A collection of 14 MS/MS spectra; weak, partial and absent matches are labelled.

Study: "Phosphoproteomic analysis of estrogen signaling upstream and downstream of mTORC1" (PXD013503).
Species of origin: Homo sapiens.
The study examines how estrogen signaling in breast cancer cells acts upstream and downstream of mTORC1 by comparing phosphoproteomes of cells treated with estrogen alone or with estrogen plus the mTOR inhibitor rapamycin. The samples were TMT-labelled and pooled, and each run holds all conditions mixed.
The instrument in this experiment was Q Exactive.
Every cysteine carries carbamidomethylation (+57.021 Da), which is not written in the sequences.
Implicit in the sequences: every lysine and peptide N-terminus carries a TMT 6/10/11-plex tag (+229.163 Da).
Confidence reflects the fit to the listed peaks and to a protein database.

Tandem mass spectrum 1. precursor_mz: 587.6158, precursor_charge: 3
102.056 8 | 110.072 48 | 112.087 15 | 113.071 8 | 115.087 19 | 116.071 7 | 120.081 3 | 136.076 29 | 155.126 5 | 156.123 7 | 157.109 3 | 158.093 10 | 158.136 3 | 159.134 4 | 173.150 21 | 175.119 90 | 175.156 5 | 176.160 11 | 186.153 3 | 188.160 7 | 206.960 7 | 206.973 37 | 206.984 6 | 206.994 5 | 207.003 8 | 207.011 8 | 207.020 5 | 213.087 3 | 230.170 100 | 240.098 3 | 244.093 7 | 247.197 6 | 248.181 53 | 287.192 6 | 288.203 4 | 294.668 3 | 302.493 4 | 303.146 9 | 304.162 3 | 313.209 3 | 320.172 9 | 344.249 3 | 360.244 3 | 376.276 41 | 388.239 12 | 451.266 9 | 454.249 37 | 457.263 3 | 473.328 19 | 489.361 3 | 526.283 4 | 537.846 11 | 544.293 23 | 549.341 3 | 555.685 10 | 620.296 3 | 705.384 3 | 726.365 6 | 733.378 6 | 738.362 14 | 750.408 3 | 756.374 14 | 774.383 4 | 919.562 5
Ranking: {"GTSS(ph)PDYRHYLR": 0.60, "GTS(ph)SPDYRHYLR": 0.35}
Too few site-determining ions to place the modification firmly.
Protein: TBC1 domain family member 9B (TBC1D9B, Q66K14) | Location: 992-1003 | Taxon: Homo sapiens | Measured neutral mass: 1759.826 Da
Labelled peaks (best match):
110.072 → imm. H
112.087 → imm. R-NH3
136.076 → imm. Y
157.109 → y1-H2O+
158.093 → y1-NH3+
175.119 → y1+
230.170 → cleaved tag
287.192 → b1+
288.203 → y2+
294.668 → y4++
360.244 → a2+
388.239 → b2+
451.266 → y3+
454.249 → y6++
457.263 → b3-H2O+
544.293 → b4-H3PO4+
620.296 → int YRHY
756.374 → b6-H3PO4+

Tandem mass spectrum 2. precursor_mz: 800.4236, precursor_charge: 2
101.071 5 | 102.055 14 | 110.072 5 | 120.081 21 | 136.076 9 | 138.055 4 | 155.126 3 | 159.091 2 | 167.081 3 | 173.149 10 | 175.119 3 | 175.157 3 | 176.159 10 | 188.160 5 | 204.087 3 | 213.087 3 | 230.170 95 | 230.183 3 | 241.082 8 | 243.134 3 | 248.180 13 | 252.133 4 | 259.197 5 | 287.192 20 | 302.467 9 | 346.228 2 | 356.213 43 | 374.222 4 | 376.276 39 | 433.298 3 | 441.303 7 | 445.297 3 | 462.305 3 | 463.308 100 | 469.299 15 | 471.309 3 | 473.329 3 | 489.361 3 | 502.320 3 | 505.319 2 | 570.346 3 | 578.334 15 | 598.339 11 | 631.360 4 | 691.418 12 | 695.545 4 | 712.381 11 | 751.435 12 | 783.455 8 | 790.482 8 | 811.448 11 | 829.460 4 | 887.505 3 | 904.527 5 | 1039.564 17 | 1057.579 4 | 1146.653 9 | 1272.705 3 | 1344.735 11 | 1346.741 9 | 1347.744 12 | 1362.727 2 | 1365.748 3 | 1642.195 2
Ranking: {"GS(ph)LENVLDSK": 0.99}
Protein: Ubiquitin carboxyl-terminal hydrolase 8 (USP8, P40818) | Location: 152-161 | Taxon: Homo sapiens | Measured neutral mass: 1598.833 Da
Labelled peaks:
102.055 → imm. E
230.170 → cleaved tag
243.134 → int LE
259.197 → a1+
287.192 → b1+
356.213 → b2-H3PO4+
376.276 → y1+
445.297 → y2-H2O+
463.308 → y2+
469.299 → b3-H3PO4+
578.334 → y3+
598.339 → b4-H3PO4+
691.418 → y4+
712.381 → b5-H3PO4+
751.435 → p-H3PO4++
790.482 → y5+
811.448 → b6-H3PO4+
887.505 → y6-NH3+
904.527 → y6+
1039.564 → b8-H3PO4+
1146.653 → y8+

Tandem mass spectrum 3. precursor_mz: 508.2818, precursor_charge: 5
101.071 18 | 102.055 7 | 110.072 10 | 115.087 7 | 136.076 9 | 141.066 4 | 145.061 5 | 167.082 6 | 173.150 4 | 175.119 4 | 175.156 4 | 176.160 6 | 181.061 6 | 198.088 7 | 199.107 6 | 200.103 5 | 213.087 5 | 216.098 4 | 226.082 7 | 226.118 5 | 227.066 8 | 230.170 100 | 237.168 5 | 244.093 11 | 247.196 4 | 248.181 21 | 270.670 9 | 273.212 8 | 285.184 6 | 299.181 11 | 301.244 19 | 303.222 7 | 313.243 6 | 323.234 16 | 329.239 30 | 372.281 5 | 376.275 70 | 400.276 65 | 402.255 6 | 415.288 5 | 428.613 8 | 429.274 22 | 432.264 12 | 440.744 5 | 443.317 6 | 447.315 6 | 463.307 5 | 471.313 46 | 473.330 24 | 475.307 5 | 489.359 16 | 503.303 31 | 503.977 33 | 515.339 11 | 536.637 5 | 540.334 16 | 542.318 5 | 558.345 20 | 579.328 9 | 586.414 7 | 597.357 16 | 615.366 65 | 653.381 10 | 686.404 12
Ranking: unknown
Measured neutral mass: 2536.373 Da

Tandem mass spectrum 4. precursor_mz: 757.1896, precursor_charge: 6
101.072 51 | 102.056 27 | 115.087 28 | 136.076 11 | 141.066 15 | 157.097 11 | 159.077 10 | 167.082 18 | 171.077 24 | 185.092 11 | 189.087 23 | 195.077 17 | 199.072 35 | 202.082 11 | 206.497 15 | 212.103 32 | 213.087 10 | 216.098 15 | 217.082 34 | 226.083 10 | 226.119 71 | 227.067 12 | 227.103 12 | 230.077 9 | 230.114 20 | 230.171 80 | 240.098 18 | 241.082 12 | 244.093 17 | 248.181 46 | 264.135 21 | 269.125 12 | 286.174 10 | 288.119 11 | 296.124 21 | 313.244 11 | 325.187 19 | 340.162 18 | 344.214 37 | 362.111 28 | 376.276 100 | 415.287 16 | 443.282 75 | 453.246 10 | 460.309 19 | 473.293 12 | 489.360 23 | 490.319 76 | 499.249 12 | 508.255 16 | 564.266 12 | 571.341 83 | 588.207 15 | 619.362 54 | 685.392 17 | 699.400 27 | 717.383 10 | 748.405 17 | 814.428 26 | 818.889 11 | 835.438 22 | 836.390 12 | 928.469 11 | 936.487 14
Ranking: no confident match
Measured neutral mass: 4537.094 Da

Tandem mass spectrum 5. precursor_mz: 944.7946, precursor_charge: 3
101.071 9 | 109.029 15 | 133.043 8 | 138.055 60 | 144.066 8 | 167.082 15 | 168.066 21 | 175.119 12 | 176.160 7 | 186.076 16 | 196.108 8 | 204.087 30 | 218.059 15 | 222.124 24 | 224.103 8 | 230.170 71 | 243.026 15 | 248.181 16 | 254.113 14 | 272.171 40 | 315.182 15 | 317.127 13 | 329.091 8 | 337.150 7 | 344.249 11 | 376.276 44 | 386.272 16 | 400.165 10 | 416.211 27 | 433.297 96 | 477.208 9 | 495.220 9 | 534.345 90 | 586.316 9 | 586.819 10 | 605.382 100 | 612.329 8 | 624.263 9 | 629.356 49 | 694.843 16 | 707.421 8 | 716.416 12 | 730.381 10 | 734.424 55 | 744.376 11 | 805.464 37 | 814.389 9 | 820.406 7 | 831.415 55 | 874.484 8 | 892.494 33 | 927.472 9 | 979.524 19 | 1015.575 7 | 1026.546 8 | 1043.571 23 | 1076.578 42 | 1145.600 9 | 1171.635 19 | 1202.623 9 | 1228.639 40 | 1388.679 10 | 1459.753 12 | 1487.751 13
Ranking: unassigned
Measured neutral mass: 2831.362 Da

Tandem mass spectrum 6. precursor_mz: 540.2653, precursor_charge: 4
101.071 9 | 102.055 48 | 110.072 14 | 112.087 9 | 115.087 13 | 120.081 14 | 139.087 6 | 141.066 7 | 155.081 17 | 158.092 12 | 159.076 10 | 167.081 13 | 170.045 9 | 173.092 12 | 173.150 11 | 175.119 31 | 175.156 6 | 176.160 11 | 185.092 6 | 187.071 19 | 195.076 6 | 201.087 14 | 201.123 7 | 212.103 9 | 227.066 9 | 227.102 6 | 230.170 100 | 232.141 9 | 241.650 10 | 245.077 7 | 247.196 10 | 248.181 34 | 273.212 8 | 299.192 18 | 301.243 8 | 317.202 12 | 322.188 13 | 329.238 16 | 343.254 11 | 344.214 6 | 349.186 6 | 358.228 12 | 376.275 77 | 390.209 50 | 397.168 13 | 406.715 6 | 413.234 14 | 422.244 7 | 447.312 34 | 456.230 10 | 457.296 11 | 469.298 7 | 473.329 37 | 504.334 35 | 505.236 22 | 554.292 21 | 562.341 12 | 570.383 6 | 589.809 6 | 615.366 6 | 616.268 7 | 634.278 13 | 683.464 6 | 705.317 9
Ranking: {"SRS(ph)TVALTAAGEAEDGTGR": 0.45, "SRST(ph)VALTAAGEAEDGTGR": 0.30, "S(ph)RSTVALTAAGEAEDGTGR": 0.20}
Too few site-determining ions to place the modification firmly.
Protein: Protein Shroom2 (SHROOM2, Q13796) | Location: 644-662 | Taxon: Homo sapiens | Measured neutral mass: 2157.032 Da
Labelled peaks (best match):
102.055 → imm. E
112.087 → imm. R-NH3
158.092 → y1-NH3+
175.119 → y1+
230.170 → cleaved tag
232.141 → y2+
317.202 → b1+
322.188 → b4-H3PO4++
390.209 → y4+
456.230 → b6++
505.236 → y5+
554.292 → b8-H2O++
589.809 → b9-H2O++
616.268 → y6-H2O+
634.278 → y6+
705.317 → y7+

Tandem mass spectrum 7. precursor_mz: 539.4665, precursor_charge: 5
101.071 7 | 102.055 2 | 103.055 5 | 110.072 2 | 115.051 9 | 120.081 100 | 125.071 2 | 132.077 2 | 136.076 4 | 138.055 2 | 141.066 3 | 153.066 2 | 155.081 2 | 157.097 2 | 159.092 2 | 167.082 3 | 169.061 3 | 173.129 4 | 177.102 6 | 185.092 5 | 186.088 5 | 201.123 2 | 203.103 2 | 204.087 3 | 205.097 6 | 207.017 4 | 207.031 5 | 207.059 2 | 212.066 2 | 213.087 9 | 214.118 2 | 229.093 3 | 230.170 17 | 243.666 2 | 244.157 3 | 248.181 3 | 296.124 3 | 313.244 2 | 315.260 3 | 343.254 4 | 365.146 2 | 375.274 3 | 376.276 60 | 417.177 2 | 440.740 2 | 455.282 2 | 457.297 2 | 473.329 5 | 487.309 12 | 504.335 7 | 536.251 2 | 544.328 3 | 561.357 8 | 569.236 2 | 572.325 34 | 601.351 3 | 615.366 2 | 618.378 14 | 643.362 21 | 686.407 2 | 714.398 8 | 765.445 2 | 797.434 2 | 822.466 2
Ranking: not identified
Measured neutral mass: 2692.296 Da

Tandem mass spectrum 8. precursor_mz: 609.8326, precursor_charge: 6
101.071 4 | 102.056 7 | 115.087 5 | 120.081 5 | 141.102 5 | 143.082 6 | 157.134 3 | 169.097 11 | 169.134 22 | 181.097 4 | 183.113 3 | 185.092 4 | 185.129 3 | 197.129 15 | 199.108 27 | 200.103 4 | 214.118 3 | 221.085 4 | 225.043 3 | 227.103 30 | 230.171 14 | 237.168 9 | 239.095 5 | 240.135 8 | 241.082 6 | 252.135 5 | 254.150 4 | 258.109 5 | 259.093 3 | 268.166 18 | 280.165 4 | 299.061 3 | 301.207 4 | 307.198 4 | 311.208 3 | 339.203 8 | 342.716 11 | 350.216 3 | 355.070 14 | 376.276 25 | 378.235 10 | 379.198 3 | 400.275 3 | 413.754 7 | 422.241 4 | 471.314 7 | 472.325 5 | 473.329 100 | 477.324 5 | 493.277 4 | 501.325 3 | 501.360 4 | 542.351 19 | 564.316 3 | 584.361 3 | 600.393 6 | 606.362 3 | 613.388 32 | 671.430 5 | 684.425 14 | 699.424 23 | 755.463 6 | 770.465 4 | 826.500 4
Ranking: no peptide assigned
Measured neutral mass: 3652.952 Da

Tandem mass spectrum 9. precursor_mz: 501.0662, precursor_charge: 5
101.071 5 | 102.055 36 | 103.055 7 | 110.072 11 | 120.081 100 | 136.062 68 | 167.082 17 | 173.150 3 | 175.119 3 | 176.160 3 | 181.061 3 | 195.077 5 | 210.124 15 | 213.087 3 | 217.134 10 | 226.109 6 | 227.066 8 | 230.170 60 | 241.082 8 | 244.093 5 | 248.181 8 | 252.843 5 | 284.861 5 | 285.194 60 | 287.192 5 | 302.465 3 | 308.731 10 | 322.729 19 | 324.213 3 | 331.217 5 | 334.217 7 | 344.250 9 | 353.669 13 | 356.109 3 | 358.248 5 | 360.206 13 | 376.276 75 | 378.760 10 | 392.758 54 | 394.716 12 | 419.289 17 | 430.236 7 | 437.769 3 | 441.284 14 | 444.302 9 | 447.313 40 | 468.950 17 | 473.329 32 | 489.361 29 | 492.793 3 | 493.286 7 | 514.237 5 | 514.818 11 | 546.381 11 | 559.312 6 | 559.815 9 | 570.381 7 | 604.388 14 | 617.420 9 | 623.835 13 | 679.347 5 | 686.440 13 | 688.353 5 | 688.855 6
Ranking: {"GKAS(ph)PFEEDQNRDLK": 0.99}
Protein: Pumilio homolog 2 (PUM2, Q8TB72) | Location: 133-147 | Taxon: Homo sapiens | Measured neutral mass: 2500.295 Da
Labelled peaks:
101.071 → imm. Q
102.055 → imm. E
120.081 → imm. F
230.170 → cleaved tag
287.192 → b1+
322.729 → b2++
358.248 → b3++
376.276 → y1+
392.758 → b4-H3PO4++
437.769 → y5++
441.284 → b5-H3PO4++
489.361 → y2+
492.793 → y6-H2O++
493.286 → y6-NH3++
514.237 → int DQNR
514.818 → b6-H3PO4++
559.312 → y7++
604.388 → y3+
623.835 → y8++
679.347 → y9-H2O++
688.353 → y9++
688.855 → y9++ M+1

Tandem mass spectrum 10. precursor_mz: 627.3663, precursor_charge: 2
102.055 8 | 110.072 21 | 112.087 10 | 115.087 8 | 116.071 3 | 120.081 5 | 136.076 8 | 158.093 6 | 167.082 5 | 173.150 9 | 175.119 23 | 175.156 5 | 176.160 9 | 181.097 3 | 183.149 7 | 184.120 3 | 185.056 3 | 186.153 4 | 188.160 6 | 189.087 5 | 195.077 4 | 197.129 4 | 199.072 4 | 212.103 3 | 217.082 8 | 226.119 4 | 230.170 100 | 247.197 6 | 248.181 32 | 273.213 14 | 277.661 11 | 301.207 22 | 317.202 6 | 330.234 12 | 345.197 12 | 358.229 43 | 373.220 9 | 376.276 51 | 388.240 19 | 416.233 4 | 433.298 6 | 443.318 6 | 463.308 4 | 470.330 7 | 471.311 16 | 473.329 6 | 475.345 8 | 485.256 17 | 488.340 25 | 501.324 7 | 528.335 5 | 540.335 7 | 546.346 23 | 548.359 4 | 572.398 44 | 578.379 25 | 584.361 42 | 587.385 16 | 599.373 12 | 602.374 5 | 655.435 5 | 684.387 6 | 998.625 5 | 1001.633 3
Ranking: {"ASLT(ph)PVK": 0.75, "ASIT(ph)PVK": 0.25}
These differ only by I and L, which have the same mass.
Measured neutral mass: 1252.718 Da
Labelled peaks (best match):
230.170 → cleaved tag
273.213 → a1+
301.207 → b1+
376.276 → y1+
388.240 → b2+
473.329 → a3+
475.345 → y2+
501.324 → b3+
572.398 → y3+
578.379 → p-H3PO4++
584.361 → b4-H3PO4+
655.435 → y4-H3PO4+

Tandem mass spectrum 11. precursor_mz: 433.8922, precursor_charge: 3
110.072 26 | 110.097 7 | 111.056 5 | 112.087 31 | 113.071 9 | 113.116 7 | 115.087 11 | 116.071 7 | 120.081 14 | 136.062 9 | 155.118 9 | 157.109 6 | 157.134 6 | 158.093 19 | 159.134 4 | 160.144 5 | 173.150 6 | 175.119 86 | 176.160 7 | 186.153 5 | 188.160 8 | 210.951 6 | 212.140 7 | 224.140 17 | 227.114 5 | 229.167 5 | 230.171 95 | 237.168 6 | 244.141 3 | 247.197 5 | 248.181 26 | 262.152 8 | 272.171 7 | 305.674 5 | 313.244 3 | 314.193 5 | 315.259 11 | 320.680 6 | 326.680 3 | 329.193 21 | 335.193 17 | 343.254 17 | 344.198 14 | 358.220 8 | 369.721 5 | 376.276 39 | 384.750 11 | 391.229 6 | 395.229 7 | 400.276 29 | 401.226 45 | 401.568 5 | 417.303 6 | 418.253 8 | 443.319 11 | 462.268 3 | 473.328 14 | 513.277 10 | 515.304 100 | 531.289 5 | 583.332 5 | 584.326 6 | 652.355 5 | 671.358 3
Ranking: no confident match
Measured neutral mass: 1298.655 Da

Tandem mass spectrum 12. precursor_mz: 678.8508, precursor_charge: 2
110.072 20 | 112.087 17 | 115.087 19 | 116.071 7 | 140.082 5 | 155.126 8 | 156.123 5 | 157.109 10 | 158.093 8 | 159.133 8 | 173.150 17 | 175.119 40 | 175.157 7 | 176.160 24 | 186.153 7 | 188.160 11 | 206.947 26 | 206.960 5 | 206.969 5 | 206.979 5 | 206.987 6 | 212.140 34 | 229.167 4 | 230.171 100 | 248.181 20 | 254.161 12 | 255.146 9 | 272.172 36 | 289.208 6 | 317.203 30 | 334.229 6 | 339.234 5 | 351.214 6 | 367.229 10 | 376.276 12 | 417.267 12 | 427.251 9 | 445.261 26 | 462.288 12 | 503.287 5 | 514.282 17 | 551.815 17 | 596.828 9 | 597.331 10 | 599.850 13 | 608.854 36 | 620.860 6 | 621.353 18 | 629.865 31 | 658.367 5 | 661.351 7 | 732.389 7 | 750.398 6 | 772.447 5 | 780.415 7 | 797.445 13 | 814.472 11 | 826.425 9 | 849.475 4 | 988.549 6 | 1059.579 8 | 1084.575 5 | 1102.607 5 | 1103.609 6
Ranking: {"SQS(ph)FAVRPR": 0.99}
Protein: Caskin-1 (CASKIN1, Q8WXD9) | Location: 933-941 | Taxon: Homo sapiens | Measured neutral mass: 1355.687 Da
Labelled peaks:
112.087 → imm. R-NH3
157.109 → y1-H2O+
158.093 → y1-NH3+
175.119 → y1+
230.171 → cleaved tag
254.161 → y2-H2O+
255.146 → y2-NH3+
272.172 → y2+
289.208 → a1+
317.203 → b1+
417.267 → a2+
427.251 → b2-H2O+
445.261 → b2+
514.282 → b3-H3PO4+
629.865 → p-H3PO4++
661.351 → b4-H3PO4+
732.389 → b5-H3PO4+
814.472 → y7-H3PO4+
1084.575 → b8-H3PO4+

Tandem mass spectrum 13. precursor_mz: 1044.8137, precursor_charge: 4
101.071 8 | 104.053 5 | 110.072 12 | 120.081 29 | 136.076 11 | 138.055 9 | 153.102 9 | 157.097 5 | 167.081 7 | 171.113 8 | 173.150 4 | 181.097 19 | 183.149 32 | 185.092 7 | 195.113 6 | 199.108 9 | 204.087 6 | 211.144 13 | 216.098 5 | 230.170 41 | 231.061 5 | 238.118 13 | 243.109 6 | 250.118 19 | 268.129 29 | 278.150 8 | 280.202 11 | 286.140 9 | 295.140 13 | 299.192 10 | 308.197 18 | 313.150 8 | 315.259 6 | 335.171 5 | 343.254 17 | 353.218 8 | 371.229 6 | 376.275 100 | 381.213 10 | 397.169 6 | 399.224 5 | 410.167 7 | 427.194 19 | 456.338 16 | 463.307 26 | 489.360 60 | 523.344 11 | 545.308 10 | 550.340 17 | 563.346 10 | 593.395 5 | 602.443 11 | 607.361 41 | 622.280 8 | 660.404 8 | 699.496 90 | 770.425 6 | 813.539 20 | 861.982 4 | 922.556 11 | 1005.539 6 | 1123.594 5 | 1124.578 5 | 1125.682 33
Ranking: unidentified
Measured neutral mass: 4175.226 Da

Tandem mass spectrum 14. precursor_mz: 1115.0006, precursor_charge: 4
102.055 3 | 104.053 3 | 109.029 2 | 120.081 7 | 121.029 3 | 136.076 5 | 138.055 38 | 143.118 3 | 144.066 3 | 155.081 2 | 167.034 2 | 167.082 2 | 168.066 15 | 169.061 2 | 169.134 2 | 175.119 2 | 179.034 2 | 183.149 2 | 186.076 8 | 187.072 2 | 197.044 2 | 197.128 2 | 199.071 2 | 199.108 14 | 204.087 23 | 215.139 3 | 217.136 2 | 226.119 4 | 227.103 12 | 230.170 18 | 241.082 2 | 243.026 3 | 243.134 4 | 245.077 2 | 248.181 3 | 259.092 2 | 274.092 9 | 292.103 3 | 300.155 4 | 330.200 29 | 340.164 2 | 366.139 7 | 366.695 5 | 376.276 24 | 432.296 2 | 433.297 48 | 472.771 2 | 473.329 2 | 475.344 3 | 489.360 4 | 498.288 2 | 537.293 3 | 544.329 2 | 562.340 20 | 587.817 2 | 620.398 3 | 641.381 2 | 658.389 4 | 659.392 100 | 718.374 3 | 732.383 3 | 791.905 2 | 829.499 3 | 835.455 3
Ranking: not identified
Measured neutral mass: 4455.973 Da